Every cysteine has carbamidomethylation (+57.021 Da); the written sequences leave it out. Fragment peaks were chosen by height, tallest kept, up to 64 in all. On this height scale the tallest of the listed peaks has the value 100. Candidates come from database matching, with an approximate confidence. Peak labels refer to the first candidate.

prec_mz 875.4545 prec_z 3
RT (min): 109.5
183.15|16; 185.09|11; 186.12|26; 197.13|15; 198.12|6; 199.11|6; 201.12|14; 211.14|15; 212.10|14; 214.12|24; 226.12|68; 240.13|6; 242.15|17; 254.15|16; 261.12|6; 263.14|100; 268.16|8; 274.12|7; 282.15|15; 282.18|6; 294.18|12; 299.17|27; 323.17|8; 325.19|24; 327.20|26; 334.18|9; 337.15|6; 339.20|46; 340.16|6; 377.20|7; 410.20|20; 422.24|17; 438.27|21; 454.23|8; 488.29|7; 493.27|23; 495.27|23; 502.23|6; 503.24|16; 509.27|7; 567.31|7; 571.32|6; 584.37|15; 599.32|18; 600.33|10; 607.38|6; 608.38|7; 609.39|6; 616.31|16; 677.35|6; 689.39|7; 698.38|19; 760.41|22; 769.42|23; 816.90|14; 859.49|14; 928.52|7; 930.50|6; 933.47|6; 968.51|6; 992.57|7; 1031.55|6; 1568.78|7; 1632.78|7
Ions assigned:
- y3, 377.20
- y6, 689.39
- y7, 760.41
- y8, 859.49
- y17, 1632.78
- y17++, 816.90
- b2, 214.12
- b3, 327.20
- b9, 992.57
- y17-CH4SO, 1568.78
- a2, 186.12
Call: NVLLDPQLVPGGGASEM[Oxidation]AVAQALTEK (90%)
Mass error: -4.2 ppm
Matched intensity: 17%
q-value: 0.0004
From protein: T-complex protein 1 subunit gamma (CCT3, A0ABI7XF76)
Position in protein: 400-425
Observed mass: 2623.342 Da
Order taken from the database: N1-V2, L4-V9, P10-A18, Q21-L23, T24-K26

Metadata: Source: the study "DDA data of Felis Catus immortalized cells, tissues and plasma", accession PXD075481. The analysed material came from Felis catus. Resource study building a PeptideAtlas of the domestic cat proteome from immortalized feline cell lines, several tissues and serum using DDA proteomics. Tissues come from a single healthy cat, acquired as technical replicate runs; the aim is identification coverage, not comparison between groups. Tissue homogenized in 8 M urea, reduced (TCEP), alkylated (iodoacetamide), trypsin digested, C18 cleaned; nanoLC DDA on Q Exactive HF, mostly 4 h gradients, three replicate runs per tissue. Recorded for this sample: material: brain tissue; health: healthy. The proteins underwent trypsin digestion. Instrument and fragmentation method: Q Exactive HF, HCD.